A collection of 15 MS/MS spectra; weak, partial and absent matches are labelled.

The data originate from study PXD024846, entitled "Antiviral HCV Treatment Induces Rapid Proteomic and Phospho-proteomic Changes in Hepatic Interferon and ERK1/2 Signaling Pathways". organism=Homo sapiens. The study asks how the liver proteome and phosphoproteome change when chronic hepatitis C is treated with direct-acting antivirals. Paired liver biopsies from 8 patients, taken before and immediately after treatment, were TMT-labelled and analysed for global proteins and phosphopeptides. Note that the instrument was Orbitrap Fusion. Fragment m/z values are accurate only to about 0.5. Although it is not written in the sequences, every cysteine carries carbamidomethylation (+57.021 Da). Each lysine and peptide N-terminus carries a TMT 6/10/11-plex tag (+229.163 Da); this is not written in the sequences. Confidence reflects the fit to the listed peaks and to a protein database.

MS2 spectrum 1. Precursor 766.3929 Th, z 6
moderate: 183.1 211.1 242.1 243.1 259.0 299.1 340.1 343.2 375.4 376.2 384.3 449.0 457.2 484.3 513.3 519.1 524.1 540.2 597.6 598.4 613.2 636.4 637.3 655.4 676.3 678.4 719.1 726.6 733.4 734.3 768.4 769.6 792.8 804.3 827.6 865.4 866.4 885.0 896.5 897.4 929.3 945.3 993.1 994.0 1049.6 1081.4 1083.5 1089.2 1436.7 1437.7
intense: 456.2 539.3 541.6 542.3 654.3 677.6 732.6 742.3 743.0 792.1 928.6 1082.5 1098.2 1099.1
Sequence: IIPTLEEGLQLPS(ph)PTATSQLPLESDAVECLNYQHYK
Reliability: 0.60
Other possibilities: IIPTLEEGLQLPSPTATS(ph)QLPLESDAVECLNYQHYK - 0.20; IIPTLEEGLQLPSPTAT(ph)SQLPLESDAVECLNYQHYK - 0.10; IIPTLEEGLQLPSPT(ph)ATSQLPLESDAVECLNYQHYK - 0.10
These differ only in where the modification sits.
Organism: Homo sapiens
Ions assigned for the first candidate: 376.2 y(1), 539.3 y(2), 676.3 y(3), 804.3 y(4), 484.3 y(5)(2+), 1081.4 y(6), 742.3 y(9)(2+), 792.1 y(10)(2+), 827.6 y(11)(2+), 885.0 y(12)(2+), 928.6 y(13)(2+), 993.1 y(14)(2+), 1049.6 y(15)(2+), 343.2 b(1), 456.2 b(2), 654.3 b(4), 384.3 b(5)(2+), 896.5 b(6), 513.3 b(7)(2+), 1082.5 b(8), 1436.7 b(11), 636.4 b(4)-18, 457.2 b(2) M+1, 540.2 y(2) M+1, 637.3 b(4)-18 M+1, 655.4 b(4) M+1, 897.4 b(6) M+1, 1083.5 b(8) M+1, 1437.7 b(11) M+1

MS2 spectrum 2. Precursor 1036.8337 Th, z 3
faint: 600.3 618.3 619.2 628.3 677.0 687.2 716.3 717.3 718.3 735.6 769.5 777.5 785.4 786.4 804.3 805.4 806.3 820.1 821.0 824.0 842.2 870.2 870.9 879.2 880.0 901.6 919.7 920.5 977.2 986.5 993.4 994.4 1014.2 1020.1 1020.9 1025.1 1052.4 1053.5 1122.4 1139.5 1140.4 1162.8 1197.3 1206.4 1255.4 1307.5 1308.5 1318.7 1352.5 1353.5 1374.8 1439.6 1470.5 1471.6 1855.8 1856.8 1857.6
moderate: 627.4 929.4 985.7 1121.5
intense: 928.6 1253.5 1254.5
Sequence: TSSIS(ph)GPLSPAYTGQVPYNYNQLEGR
Reliability: 0.55
Other possibilities: TSS(ph)ISGPLSPAYTGQVPYNYNQLEGR - 0.15; TS(ph)SISGPLSPAYTGQVPYNYNQLEGR - 0.15; T(ph)SSISGPLSPAYTGQVPYNYNQLEGR - 0.10
These differ only in where the modification sits.
Ions assigned for the first candidate: 716.3 y(6), 993.4 y(8), 1253.5 y(10), 627.4 y(10)(2+), 1352.5 y(11), 769.5 y(13)(2+), 985.7 y(17)(2+), 618.3 b(4), 785.4 b(5), 842.2 b(6), 1052.4 b(8), 1139.5 b(9), 1307.5 b(11), 1470.5 b(12), 786.4 b(13)(2+), 928.6 b(16)(2+), 600.3 b(4)-18, 687.2 b(5)-98, 1121.5 b(9)-18, 919.7 b(16)-18(2+), 619.2 b(4) M+1, 994.4 y(8) M+1, 1053.5 b(8) M+1, 1122.4 b(9)-18 M+1, 1140.4 b(9) M+1, 1254.5 y(10) M+1, 1308.5 b(11) M+1, 1353.5 y(11) M+1, 1471.6 b(12) M+1

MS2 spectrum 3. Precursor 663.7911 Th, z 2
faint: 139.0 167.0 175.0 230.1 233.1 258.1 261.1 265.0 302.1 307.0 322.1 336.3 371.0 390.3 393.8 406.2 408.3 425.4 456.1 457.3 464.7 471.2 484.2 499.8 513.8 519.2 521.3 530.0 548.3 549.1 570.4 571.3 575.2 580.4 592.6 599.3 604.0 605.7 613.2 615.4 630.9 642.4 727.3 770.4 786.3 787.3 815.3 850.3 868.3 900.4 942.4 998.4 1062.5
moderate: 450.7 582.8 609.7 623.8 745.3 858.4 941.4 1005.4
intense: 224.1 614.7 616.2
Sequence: NS(ph)SM(ox)LT(ph)LR
Reliability: 0.80
Other possibilities: NSS(ph)M(ox)LT(ph)LR - 0.15; NS(ph)S(ph)M(ox)LTLR - 0.05
These differ only in where the modification sits.
Ions assigned for the first candidate: 175.0 y(1), 745.3 b(4), 858.4 b(5), 484.2 y(4)-98, 580.4 b(3)-18, 727.3 b(4)-18, 941.4 b(6)-98, 614.7 precursor-98(2+), 942.4 b(6)-98 M+1

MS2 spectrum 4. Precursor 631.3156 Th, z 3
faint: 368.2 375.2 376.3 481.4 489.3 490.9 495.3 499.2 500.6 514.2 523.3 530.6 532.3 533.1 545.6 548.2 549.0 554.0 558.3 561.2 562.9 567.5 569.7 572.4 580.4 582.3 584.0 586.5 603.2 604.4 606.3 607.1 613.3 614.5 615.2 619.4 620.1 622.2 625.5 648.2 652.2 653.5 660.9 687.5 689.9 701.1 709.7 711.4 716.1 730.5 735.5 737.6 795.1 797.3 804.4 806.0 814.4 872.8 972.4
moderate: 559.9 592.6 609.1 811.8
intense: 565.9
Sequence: unidentified

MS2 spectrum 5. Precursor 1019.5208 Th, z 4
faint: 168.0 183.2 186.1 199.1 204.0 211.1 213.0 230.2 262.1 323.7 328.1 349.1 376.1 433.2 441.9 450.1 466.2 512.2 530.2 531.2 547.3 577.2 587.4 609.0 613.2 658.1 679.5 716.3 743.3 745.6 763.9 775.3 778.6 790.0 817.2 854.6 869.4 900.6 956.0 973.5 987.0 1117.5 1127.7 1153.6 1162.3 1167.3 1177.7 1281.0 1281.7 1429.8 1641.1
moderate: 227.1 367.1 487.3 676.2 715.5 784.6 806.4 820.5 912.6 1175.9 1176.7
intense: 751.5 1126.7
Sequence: KSPSDVKPLPS(ph)PDTDVPLSSVEIENPETSDQ
Reliability: 0.40
Other possibilities: KSPSDVKPLPSPDT(ph)DVPLSSVEIENPETSDQ - 0.15; KSPSDVKPLPSPDTDVPLSS(ph)VEIENPETSDQ - 0.15; KSPSDVKPLPSPDTDVPLS(ph)SVEIENPETSDQ - 0.15
These differ only in where the modification sits.
Organism: Homo sapiens
Ions assigned for the first candidate: 262.1 y(2), 349.1 y(3), 450.1 y(4), 676.2 y(6), 587.4 b(1), 973.5 b(5), 487.3 b(5)(2+), 1429.8 b(7), 715.5 b(7)(2+), 763.9 b(8)(2+), 820.5 b(9)(2+), 433.2 y(4)-17, 658.1 y(6)-18, 1117.5 b(15)-98(2+), 745.6 b(15)-98(3+), 1167.3 b(16)-98(2+), 778.6 b(16)-98(3+) or b(15)(3+)

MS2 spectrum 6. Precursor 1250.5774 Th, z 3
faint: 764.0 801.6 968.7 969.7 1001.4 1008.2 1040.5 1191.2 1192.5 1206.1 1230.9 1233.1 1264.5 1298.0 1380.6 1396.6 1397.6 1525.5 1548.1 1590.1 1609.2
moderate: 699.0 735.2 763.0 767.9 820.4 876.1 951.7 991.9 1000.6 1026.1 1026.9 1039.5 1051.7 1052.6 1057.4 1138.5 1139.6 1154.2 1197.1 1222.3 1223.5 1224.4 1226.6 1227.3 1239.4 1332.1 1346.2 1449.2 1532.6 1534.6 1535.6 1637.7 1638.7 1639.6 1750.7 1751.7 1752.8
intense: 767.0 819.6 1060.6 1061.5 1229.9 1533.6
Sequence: unassigned

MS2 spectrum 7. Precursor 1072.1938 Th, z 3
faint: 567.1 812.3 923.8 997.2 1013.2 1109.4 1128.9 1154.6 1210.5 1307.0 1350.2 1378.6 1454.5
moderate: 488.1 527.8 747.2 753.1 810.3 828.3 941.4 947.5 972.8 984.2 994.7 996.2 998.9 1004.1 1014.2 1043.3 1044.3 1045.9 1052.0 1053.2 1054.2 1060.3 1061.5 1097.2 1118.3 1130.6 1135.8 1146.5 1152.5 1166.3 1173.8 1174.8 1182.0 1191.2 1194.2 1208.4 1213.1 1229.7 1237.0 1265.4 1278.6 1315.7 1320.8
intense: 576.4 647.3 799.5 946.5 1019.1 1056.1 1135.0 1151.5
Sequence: VDLELFPSPDM(ox)ECADVPLLT(ph)PSSK
Reliability: 0.95
Other possibilities: none
Share of listed intensity explained: 45%
Organism: Homo sapiens
Ions assigned: 647.3 y(4), 828.3 y(5), 941.4 y(6), 1151.5 y(8), 576.4 y(8)(2+), 994.7 y(15)(2+), 1135.0 y(18)(2+), 1208.4 y(19)(2+), 799.5 b(5), 946.5 b(6), 1130.6 b(8), 1194.2 b(19)(2+), 527.8 y(7)(2+) or y(8)-98(2+), 810.3 y(5)-18 or b(12)(2+), 947.5 b(6) M+1, 1152.5 y(8) M+1

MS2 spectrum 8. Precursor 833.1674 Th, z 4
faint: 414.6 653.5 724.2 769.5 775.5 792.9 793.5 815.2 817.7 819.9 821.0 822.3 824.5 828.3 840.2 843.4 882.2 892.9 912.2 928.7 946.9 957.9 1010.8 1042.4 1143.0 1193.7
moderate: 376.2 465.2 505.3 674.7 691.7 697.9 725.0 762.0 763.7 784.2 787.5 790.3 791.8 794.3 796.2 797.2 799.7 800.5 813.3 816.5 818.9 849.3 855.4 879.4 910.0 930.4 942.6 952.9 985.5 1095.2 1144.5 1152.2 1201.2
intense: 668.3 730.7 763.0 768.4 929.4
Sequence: LPIS(ph)SSTSNLHVDREQDVITCYEK
Reliability: 0.30
Other possibilities: LPISSSTS(ph)NLHVDREQDVITCYEK - 0.25; LPISS(ph)STSNLHVDREQDVITCYEK - 0.20; LPISSS(ph)TSNLHVDREQDVITCYEK - 0.15
These differ only in where the modification sits.
Organism: Homo sapiens
Ions assigned for the first candidate: 376.2 y(1), 505.3 y(2), 668.3 y(3), 828.3 y(4), 929.4 y(5), 1042.4 y(6), 892.9 y(12)(2+), 1010.8 y(14)(2+), 1095.2 b(17)(2+), 1144.5 b(18)(2+), 763.7 b(18)(3+), 1201.2 b(19)(2+), 697.9 b(17)-98(3+), 1152.2 b(19)-98(2+), 768.4 b(19)-98(3+), 730.7 b(17)(3+) or b(18)-98(3+), 942.6 y(13)(2+) or b(22)(3+), 930.4 y(5) M+1

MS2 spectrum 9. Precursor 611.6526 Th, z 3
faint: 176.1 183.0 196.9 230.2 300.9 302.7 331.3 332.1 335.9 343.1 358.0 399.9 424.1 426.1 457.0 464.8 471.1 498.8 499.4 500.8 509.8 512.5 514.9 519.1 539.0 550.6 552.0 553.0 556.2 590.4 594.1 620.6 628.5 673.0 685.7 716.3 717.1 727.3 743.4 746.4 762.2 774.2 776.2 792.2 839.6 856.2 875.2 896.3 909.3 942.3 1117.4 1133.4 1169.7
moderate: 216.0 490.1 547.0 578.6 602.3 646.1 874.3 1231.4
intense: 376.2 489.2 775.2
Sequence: DSDVEVY(ph)NIIK
Reliability: 0.99
Other possibilities: none
Share of listed intensity explained: 51%
Organism: Homo sapiens
Ions assigned: 376.2 y(1), 489.2 y(2), 602.3 y(3), 716.3 y(4), 594.1 y(7)(2+), 547.0 b(3), 646.1 b(4), 775.2 b(5), 874.3 b(6), 1117.4 b(7), 1231.4 b(8), 942.3 y(5)-17, 519.1 a(3), 490.1 y(2) M+1, 776.2 b(5) M+1, 875.2 b(6) M+1

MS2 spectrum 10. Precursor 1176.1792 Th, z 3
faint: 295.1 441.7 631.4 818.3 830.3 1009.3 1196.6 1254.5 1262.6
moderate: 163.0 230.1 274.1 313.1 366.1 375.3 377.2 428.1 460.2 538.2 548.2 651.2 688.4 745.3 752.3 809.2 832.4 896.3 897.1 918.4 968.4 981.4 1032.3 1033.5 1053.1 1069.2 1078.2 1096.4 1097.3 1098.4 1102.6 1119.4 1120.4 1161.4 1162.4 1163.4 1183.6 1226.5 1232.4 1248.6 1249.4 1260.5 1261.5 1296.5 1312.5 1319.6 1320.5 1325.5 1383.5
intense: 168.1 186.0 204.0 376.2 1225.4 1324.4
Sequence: TEM(ox)M(ox)QVDEVPSQDS(ph)PGAAESSISGGM(ox)GDK
Reliability: 0.65
Other possibilities: TEM(ox)M(ox)QVDEVPSQDSPGAAESS(ph)ISGGM(ox)GDK - 0.20; TEM(ox)M(ox)QVDEVPS(ph)QDSPGAAESSISGGM(ox)GDK - 0.10
These differ only in where the modification sits.
Organism: Homo sapiens
Ions assigned for the first candidate: 376.2 y(1), 548.2 y(3), 752.3 y(5), 809.2 y(6), 896.3 y(7), 1009.3 y(8), 1312.5 y(11), 1383.5 y(12), 460.2 b(2), 441.7 b(5)(2+), 981.4 b(6), 1225.4 b(8), 1324.4 b(9), 1102.6 y(21)-98(2+), 1296.5 a(9), 1053.1 y(20)-98(2+) or y(19)(2+), 1096.4 b(7) or y(9), 377.2 y(1) M+1, 897.1 y(7) M+1, 1226.5 b(8) M+1, 1325.5 b(9) M+1

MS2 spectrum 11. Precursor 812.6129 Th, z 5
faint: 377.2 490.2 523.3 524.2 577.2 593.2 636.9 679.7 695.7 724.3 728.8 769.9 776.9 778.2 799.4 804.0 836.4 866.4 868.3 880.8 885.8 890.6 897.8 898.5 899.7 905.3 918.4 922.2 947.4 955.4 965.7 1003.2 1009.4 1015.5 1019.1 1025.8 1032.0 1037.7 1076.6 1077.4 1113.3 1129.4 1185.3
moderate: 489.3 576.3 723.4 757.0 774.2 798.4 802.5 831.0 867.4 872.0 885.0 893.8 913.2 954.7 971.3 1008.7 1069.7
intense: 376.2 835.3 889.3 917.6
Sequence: none found

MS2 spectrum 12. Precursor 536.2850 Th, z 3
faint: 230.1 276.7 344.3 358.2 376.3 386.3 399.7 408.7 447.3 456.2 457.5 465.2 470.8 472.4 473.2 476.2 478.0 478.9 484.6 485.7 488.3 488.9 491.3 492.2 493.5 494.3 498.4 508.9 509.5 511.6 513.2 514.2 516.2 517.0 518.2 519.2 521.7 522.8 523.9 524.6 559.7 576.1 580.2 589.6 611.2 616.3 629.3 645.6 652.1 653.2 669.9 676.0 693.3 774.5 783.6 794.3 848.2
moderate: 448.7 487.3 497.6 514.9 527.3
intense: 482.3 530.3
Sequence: RPS(ph)YTLGM(ox)K
Reliability: 0.95
Other possibilities: none
Share of listed intensity explained: 22%
Organism: Homo sapiens
Ions assigned: 376.3 y(1), 580.2 y(3), 693.3 y(4), 794.3 y(5), 386.3 b(1), 276.7 b(3)-98(2+), 408.7 b(5)-98(2+), 448.7 b(5)-18(2+), 530.3 precursor-18(3+)

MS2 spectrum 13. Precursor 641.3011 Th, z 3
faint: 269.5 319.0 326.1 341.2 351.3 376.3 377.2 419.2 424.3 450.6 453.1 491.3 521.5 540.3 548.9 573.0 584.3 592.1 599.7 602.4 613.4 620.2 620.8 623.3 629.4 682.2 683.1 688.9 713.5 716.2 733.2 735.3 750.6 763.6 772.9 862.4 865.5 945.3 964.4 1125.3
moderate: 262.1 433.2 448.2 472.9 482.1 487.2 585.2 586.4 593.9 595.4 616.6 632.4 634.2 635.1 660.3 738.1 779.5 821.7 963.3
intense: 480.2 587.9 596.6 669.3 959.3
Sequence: STS(ph)PPPSPEVWADSR
Reliability: 0.55
Other possibilities: S(ph)TSPPPSPEVWADSR - 0.25; ST(ph)SPPPSPEVWADSR - 0.15
These differ only in where the modification sits.
Organism: Homo sapiens
Ions assigned for the first candidate: 262.1 y(2), 377.2 y(3), 448.2 y(4), 634.2 y(5), 733.2 y(6), 862.4 y(7), 959.3 y(8), 480.2 y(8)(2+), 620.8 y(11)(2+), 669.3 y(12)(2+), 585.2 b(3), 682.2 b(4), 963.3 b(7), 482.1 b(7)(2+), 595.4 b(9)(2+), 738.1 b(11)(2+), 716.2 y(6)-17, 660.3 y(12)-18(2+), 487.2 b(3)-98, 584.3 b(4)-98, 433.2 b(7)-98(2+), 688.9 b(11)-98(2+), 865.5 b(14)-18(2+) or b(7)-98, 964.4 b(7) M+1

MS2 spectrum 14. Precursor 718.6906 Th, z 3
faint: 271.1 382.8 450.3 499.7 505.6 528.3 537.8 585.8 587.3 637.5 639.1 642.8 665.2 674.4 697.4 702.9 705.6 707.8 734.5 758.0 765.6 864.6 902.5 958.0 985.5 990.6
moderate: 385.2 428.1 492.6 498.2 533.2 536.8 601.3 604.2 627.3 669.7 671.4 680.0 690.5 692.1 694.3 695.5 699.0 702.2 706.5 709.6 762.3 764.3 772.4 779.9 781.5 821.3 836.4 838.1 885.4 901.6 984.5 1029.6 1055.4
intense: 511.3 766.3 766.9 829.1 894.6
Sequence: SFS(ph)APATQAYGHEIPLR
Reliability: 0.70
Other possibilities: S(ph)FSAPATQAYGHEIPLR - 0.25
These differ only in where the modification sits.
Organism: Homo sapiens
Ions assigned for the first candidate: 385.2 y(3), 498.2 y(4), 627.3 y(5), 382.8 y(6)(2+), 821.3 y(7), 984.5 y(8), 492.6 y(8)(2+), 1055.4 y(9), 528.3 y(9)(2+), 642.8 y(11)(2+), 762.3 y(14)(2+), 702.2 b(4), 585.8 b(9)(2+), 829.1 b(13)(2+), 990.6 b(16)(2+), 271.1 y(2)-17, 533.2 b(3)-98, 604.2 b(4)-98, 772.4 b(6)-98, 536.8 b(9)-98(2+), 779.9 b(13)-98(2+), 836.4 b(14)-98(2+), 764.3 y(6) or b(12)(2+), 985.5 y(8) M+1

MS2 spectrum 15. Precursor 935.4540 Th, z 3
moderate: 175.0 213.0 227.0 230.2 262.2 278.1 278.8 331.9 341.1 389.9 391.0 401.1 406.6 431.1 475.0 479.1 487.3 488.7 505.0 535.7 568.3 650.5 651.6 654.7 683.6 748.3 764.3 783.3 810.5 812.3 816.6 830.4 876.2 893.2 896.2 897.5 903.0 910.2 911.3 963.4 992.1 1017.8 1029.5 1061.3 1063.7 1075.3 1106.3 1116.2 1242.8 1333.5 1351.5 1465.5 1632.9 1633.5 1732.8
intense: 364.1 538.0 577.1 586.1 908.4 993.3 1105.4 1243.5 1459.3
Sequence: TSS(ph)VPEYVYNLHLVENDFVGGR
Reliability: 0.55
Other possibilities: TS(ph)SVPEYVYNLHLVENDFVGGR - 0.35; T(ph)SSVPEYVYNLHLVENDFVGGR - 0.10
These differ only in where the modification sits.
Organism: Homo sapiens
Ions assigned for the first candidate: 175.0 y(1), 650.5 y(6), 764.3 y(7), 893.2 y(8), 992.1 y(9), 1105.4 y(10), 1242.8 y(11), 1632.9 y(14), 1061.3 y(18)(2+), 910.2 b(6), 487.3 b(3)-98, 812.3 b(6)-98, 1351.5 b(10)-98, 1029.5 b(16)-98(2+), 903.0 precursor-98(3+), 1106.3 y(10) M+1